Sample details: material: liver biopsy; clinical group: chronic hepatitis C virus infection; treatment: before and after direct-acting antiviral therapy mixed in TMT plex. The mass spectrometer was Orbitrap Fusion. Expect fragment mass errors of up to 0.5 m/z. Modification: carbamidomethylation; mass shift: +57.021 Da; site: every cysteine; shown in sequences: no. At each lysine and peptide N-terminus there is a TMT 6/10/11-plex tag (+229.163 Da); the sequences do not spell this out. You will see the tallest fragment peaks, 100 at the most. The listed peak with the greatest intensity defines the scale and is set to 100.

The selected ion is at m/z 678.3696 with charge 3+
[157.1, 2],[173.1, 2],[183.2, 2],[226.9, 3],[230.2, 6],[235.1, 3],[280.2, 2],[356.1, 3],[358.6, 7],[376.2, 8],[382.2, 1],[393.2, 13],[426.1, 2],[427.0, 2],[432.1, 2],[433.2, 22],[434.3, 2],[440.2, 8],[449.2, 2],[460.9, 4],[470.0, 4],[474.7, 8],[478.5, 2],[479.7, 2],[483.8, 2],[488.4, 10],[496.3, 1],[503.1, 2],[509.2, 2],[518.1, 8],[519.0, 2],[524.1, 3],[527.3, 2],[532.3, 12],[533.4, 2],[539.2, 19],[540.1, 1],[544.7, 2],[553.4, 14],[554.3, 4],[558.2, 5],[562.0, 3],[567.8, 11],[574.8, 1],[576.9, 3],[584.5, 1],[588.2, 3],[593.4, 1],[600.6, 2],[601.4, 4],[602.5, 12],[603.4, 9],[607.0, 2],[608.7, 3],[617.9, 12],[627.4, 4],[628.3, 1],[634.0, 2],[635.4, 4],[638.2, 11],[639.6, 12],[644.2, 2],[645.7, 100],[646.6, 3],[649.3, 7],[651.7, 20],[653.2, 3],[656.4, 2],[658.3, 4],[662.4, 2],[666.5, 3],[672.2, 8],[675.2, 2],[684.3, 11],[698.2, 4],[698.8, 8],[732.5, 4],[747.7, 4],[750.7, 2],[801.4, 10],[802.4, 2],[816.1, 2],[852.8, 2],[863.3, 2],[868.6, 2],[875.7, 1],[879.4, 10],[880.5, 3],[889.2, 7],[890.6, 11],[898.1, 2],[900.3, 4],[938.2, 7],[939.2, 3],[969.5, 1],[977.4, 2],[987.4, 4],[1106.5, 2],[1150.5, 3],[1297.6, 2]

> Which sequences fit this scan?
KES[Phospho]YSVYVYK (probable)

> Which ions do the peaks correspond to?
376.2 (y1); 393.2 (b3-H3PO4²⁺); 474.7 (b4-H3PO4²⁺); 518.1 (b5-H3PO4²⁺); 539.2 (y2); 540.1 (y2 M+1); 567.8 (b6-H3PO4²⁺ or b5²⁺); 638.2 (y3); 645.7 (p-H3PO4³⁺); 649.3 (b7-H3PO4²⁺); 698.8 (b8-H3PO4²⁺ or b7²⁺); 747.7 (b8²⁺); 801.4 (y4); 802.4 (y4 M+1); 987.4 (y6); 1150.5 (y7); 1297.6 (b7-H3PO4)

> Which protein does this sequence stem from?
Histone H2B type 1-D (H2BC5, P58876), residues 35 to 44 (other genes whose proteins hold it: 8).

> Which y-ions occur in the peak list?
y1, y2, y3, y4, y6 and y7.

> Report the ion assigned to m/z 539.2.
m/z 539.2 is identified as y2, representing the last 2 residues (YK), charge 1+.